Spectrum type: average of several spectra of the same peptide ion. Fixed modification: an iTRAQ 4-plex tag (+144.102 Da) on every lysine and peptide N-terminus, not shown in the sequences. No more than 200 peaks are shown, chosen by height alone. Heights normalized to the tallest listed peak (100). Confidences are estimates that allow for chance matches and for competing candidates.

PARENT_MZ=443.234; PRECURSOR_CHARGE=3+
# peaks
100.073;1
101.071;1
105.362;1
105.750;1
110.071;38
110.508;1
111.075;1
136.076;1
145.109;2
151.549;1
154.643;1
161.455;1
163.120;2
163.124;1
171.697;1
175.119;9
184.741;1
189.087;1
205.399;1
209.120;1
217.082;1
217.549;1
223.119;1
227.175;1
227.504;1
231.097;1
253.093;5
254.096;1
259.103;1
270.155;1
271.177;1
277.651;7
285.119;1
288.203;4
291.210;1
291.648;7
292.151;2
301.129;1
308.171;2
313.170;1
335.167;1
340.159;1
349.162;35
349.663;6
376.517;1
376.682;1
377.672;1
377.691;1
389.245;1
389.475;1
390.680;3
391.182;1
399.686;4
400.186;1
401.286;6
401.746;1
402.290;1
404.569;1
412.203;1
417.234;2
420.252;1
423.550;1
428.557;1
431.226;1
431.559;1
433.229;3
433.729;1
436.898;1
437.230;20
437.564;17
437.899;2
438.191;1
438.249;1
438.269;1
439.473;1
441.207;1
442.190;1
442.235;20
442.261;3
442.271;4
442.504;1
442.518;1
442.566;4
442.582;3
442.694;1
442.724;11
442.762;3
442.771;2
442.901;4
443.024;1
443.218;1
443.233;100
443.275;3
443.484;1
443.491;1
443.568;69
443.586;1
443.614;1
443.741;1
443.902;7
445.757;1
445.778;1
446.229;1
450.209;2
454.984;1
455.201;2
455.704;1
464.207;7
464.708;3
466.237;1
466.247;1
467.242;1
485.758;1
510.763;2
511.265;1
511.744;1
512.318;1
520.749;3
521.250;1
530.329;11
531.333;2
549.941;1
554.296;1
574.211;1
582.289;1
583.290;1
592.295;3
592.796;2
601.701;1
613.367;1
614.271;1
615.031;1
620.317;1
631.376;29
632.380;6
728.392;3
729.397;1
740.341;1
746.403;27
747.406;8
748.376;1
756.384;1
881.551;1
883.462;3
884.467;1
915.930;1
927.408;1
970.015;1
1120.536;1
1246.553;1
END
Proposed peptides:
* YHHDTELLR: 99%
Calculated monoisotopic mass: 1326.6802 Da
Explained intensity: 66%
Bond coverage: 8 of 8
Stretches of unproven order: none
Matched peaks: 175.119 is y1, 288.203 is y2, 401.286 is y3, 530.329 is y4, 631.376 is y5, 746.403 is y6, 883.462 is y7, 510.763 is y8^2, 308.171 is b1, 223.119 is b2^2, 582.289 is b3, 291.648 is b3^2, 349.162 is b4^2, 399.686 is b5^2, 927.408 is b6, 464.207 is b6^2, 520.749 is b7^2, 271.177 is y2-17, 512.318 is y4-18, 613.367 is y5-18, 728.392 is y6-18, 433.229 is y7-18^2, 340.159 is b4-18^2, 390.680 is b5-18^2, 455.201 is b6-18^2, 511.744 is b7-18^2, 417.234 is a2, 554.296 is a3, 437.230 is prec-18^3, 443.233 is prec^3, 189.087 is internal DT-28, 217.082 is internal DT, 227.175 is internal LL, 231.097 is internal TE, 253.093 is internal HD, 110.071 is immonium H, 136.076 is immonium Y, 145.109 is cleaved tag, 111.075 is immonium H+i, 254.096 is internal HD+i, 292.151 is b3^2+i, 349.663 is b4^2+i, 391.182 is b5-18^2+i, 400.186 is b5^2+i, 402.290 is y3+i, 433.729 is y7-18^2+i, 437.564 is prec-18^3+i, 437.899 is prec-18^3+2i, 455.704 is b6-18^2+i, 464.708 is b6^2+i, 511.265 is y8^2+i, 521.250 is b7^2+i, 531.333 is y4+i, 583.290 is b3+i, 632.380 is y5+i, 729.397 is y6-18+i, 747.406 is y6+i, 884.467 is y7+i

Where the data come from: The sample was taken from Plasmodium falciparum. Note that fragmentation was by HCD.